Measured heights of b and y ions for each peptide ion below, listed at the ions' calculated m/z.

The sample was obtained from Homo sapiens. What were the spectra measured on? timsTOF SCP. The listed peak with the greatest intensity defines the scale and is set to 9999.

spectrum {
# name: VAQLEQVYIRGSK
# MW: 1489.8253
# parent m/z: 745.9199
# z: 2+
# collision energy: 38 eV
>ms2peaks
- 291.166 5927 [y3]
- 299.171 6879 [b3]
- 412.255 8568 [b4]
- 447.267 9999 [y4]
- 541.298 8837 [b5]
- 560.352 6347 [y5]
- 669.357 1217 [b6]
- 723.415 8149 [y6]
- 768.425 6718 [b7]
- 822.483 4338 [y7]
- 931.488 3386 [b8]
- 950.542 6347 [y8]
- 1044.572 3545 [b9]
- 1079.584 3862 [y9]
- 1192.668 7514 [y10]
- 1200.674 3703 [b10]
- 1320.727 3015 [y11]
- 1344.727 5292 [b12]
}

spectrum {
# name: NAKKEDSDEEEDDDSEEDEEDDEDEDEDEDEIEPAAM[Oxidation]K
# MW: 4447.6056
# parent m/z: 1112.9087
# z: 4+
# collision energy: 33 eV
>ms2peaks
- 294.148 3811 [y2]
- 365.185 5082 [y3]
- 444.707 5522 [b8(2+)]
- 533.275 9999 [y5]
- 574.761 5966 [y10(2+)]
- 662.318 6352 [y6]
- 754.309 1380 [y13(2+)]
- 775.402 4917 [y7]
- 904.444 3149 [y8]
- 940.865 5248 [y16(2+)]
- 1019.471 2430 [y9]
- 1040.883 3923 [b18(2+)]
- 1392.583 2927 [y12]
- 1530.033 6464 [y26(2+)]
}

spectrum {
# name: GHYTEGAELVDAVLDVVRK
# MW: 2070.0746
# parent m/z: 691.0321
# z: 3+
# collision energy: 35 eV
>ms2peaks
- 303.214 1793 [y2]
- 358.151 7660 [b3]
- 358.654 3100 [b7(2+)]
- 365.235 3403 [y6(2+)]
- 402.282 1946 [y3]
- 414.769 2917 [y7(2+)]
- 423.175 3618 [b8(2+)]
- 450.287 4316 [y8(2+)]
- 459.199 5410 [b4]
- 479.717 4772 [b9(2+)]
- 501.351 3676 [y4]
- 507.801 5898 [y9(2+)]
- 529.251 6684 [b10(2+)]
- 557.335 3676 [y10(2+)]
- 586.765 3283 [b11(2+)]
- 588.241 2127 [b5]
- 613.877 3222 [y11(2+)]
- 616.378 9330 [y5]
- 622.283 4255 [b12(2+)]
- 645.263 3222 [b6]
- 671.817 3737 [b13(2+)]
- 678.398 2158 [y12(2+)]
- 713.917 1094 [y13(2+)]
- 716.300 2250 [b7]
- 729.462 9604 [y6]
- 742.428 2492 [y14(2+)]
- 785.873 2036 [b15(2+)]
- 828.530 6503 [y7]
- 845.342 8539 [b8]
- 857.473 4834 [y16(2+)]
- 899.567 3921 [y8]
- 939.004 1338 [y17(2+)]
- 958.427 3921 [b9]
- 962.992 4528 [b18(2+)]
- 1014.594 9999 [y9]
- 1057.495 669 [b10]
- 1113.663 1216 [y10]
- 1172.522 2978 [b11]
- 1226.747 2705 [y11]
- 1243.559 274 [b12]
- 1342.627 1854 [b13]
}

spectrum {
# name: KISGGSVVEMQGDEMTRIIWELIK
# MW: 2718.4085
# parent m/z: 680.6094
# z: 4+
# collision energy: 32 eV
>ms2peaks
- 344.705 8857 [y5(2+)]
- 443.261 5497 [b5]
- 629.362 3928 [b7]
- 728.430 4284 [b8]
- 802.429 5497 [y13(2+)]
- 857.473 3571 [b9]
- 866.459 7070 [y14(2+)]
- 988.513 2142 [b10]
- 996.500 9999 [y16(2+)]
- 1095.568 3142 [y18(2+)]
}

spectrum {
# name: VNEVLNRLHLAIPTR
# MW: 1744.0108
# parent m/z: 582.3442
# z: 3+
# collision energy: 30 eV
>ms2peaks
- 343.161 542 [b3]
- 373.219 3916 [y3]
- 486.303 3132 [y4]
- 538.304 8070 [b9(2+)]
- 595.859 3313 [y10(2+)]
- 652.401 9999 [y11(2+)]
- 670.425 2832 [y6]
- 701.936 2289 [y12(2+)]
- 807.484 542 [y7]
- 1075.601 3674 [b9]
}

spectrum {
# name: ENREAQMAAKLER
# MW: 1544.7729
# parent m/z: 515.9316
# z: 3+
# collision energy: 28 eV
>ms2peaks
- 304.162 3017 [y2]
- 308.692 6489 [y5(2+)]
- 364.670 4526 [b6(2+)]
- 400.194 4350 [b3]
- 417.246 9999 [y3]
- 430.190 2912 [b7(2+)]
- 501.227 4245 [b9(2+)]
- 529.237 3508 [b4]
- 545.341 4279 [y4]
- 600.274 1578 [b5]
- 616.378 6806 [y5]
- 621.817 2280 [b11(2+)]
- 687.415 2912 [y6]
- 708.872 2280 [y12(2+)]
- 728.332 4736 [b6]
- 818.455 6664 [y7]
- 859.373 3508 [b7]
- 930.410 1333 [b8]
- 946.514 316 [y8]
- 1001.447 2351 [b9]
}

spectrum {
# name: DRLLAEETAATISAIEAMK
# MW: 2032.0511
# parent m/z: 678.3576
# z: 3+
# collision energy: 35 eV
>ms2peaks
- 272.135 7787 [b2]
- 278.153 5663 [y2]
- 349.695 5219 [b6(2+)]
- 385.219 5839 [b3]
- 464.740 8495 [b8(2+)]
- 478.233 5751 [y4]
- 569.341 6459 [b5]
- 591.317 9999 [y5]
- 662.354 4336 [y6]
- 698.383 1770 [b6]
- 749.386 6635 [y7]
- 827.426 3452 [b7]
- 862.470 885 [y8]
- 963.518 5927 [y9]
- 999.511 1593 [b9]
- 1070.548 2832 [b10]
- 1105.592 5839 [y11]
}

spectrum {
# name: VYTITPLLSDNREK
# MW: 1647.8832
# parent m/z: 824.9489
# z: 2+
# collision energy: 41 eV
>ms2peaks
- 263.139 5810 [b2]
- 364.187 4665 [b3]
- 477.271 9999 [b4]
- 546.299 2142 [y4]
- 578.318 4094 [b5]
- 661.326 2571 [y5]
- 748.358 3523 [y6]
- 974.527 1428 [y8]
- 1071.579 3762 [y9]
- 1172.627 2428 [y10]
}

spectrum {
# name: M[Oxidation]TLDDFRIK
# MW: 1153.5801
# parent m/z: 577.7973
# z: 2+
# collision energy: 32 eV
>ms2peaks
- 416.298 2798 [y3]
- 563.366 5131 [y4]
- 678.393 2383 [y5]
- 793.420 9999 [y6]
- 906.504 2539 [y7]
- 1007.552 3056 [y8]
}

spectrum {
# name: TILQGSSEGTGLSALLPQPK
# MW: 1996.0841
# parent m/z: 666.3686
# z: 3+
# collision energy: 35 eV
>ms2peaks
- 244.166 2566 [y2]
- 372.224 8090 [y3]
- 469.277 9999 [y4]
- 582.361 8290 [y5]
- 600.335 4736 [b6]
- 695.445 5131 [y6]
- 766.482 4934 [y7]
- 816.410 9408 [b8]
- 853.514 1382 [y8]
- 891.983 6118 [y18(2+)]
- 1031.500 2895 [b11]
}

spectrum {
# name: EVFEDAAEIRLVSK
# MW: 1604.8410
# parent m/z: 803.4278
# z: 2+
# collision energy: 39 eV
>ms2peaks
- 229.118 4563 [b2]
- 234.145 3144 [y2]
- 333.213 1933 [y3]
- 376.187 4458 [b3]
- 446.297 1083 [y4]
- 505.229 2500 [b4]
- 602.398 4870 [y5]
- 620.256 9999 [b5]
- 691.293 3222 [b6]
- 715.482 2732 [y6]
- 762.330 3274 [b7]
- 844.525 232 [y7]
- 891.373 2732 [b8]
- 915.562 7909 [y8]
- 986.599 5156 [y9]
- 1004.457 1237 [b9]
- 1101.626 5283 [y10]
- 1160.558 2010 [b10]
- 1230.669 593 [y11]
- 1273.642 2087 [b11]
- 1372.711 1675 [b12]
- 1377.737 1855 [y12]
}